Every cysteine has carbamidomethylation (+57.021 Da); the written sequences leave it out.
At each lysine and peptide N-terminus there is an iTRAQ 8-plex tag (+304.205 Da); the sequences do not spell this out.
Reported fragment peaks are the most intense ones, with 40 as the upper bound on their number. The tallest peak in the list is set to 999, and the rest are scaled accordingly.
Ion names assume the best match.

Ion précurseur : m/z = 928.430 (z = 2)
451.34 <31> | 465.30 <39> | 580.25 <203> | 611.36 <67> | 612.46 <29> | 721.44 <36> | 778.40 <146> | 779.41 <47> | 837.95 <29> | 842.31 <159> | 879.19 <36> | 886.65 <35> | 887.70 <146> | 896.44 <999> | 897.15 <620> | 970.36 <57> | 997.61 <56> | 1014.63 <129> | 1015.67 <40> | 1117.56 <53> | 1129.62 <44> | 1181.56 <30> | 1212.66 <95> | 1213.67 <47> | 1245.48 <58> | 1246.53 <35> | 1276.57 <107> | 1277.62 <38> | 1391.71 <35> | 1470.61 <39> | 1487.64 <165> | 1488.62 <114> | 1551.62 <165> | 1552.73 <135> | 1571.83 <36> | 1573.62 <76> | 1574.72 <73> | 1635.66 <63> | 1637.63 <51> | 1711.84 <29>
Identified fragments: 580.25 b2+ | 842.31 b4+ | 1014.63 y5+ | 1276.57 y7+ | 611.36 y2+ | 1245.48 b7+ | 970.36 b5+ | 997.61 y5-NH3+ | 1117.56 b6+ | 1129.62 y6+ | 1015.67 y5+ iso1 | 465.30 b1+ | 1277.62 y7+ iso1 | 721.44 y3-H2O+ | 1246.53 b7+ iso1 | 1391.71 y8+ | 451.34 y1+ | 612.46 y2+ iso1
Peptide call: CDM(ox)DQFQCK (0.99)
Cleavages seen: 8 of 8
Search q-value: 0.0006
From protein: Prolow-density lipoprotein receptor-related protein 1 (Lrp1, G3V928)

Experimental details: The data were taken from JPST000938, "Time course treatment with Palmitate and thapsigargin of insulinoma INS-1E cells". The sample material stems from Rattus rattus. Protein digestion was performed with trypsin. MS instrument: LTQ Orbitrap Velos | fragmentation: CID. Fragment tolerance: 0.5 m/z.